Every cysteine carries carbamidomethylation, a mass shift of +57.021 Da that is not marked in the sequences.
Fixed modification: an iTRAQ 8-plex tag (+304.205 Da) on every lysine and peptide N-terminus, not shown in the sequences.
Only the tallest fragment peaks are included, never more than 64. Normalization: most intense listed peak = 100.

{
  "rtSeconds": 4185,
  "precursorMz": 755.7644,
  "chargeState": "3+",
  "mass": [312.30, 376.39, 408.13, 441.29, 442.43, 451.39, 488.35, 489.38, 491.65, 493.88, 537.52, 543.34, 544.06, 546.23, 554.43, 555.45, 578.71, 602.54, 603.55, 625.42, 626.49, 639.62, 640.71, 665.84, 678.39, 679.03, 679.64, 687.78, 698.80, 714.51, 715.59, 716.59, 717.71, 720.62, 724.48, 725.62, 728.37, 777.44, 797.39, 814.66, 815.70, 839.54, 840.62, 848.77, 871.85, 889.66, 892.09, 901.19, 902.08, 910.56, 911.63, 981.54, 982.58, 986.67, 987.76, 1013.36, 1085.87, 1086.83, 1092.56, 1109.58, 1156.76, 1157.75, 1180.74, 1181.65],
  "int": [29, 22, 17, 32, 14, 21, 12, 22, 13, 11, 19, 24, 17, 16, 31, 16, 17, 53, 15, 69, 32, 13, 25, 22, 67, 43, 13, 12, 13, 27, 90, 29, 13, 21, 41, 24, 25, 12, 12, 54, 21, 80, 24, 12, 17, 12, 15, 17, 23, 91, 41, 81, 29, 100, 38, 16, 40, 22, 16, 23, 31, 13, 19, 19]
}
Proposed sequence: ALLLVGDVAQAADVAIEHR (confidence 0.99)
Modified residues: only the fixed ones | Theoretical neutral mass: 2264.2795 Da | Stretches of unproven order: G6-D7, H18-R19
Assignments: 986.67 = b7 | 910.56 = y8 | 715.59 = b4 | 981.54 = y9 | 839.54 = y7 | 625.42 = y5 | 678.39 = b11++ | 814.66 = b5 | 602.54 = b3 | 911.63 = y8 isotope | 724.48 = y6 | 1085.87 = b8 | 987.76 = b7 isotope | 626.49 = y5 isotope | 441.29 = y3 | 554.43 = y4 | 1156.76 = b9 | 982.58 = y9 isotope | 312.30 = y2 | 716.59 = b4 isotope | 640.71 = y12++ | 725.62 = y6 isotope | 840.62 = y7 isotope | 1109.58 = y10 | 489.38 = b2 | 1086.83 = b8 isotope | 376.39 = b1 | 815.70 = b5 isotope | 1180.74 = y11 | 603.55 = b3 isotope | 1157.75 = b9 isotope | 491.65 = y9++

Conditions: Sample species: Rattus rattus. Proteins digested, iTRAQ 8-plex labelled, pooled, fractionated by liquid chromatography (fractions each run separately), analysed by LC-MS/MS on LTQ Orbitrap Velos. The sample: material: INS-1E insulinoma cells; strain: INS-1E. The proteins were cleaved with trypsin. These are CID spectra acquired on LTQ Orbitrap Velos. Fragments were measured at unit resolution, so match them within 0.5 m/z.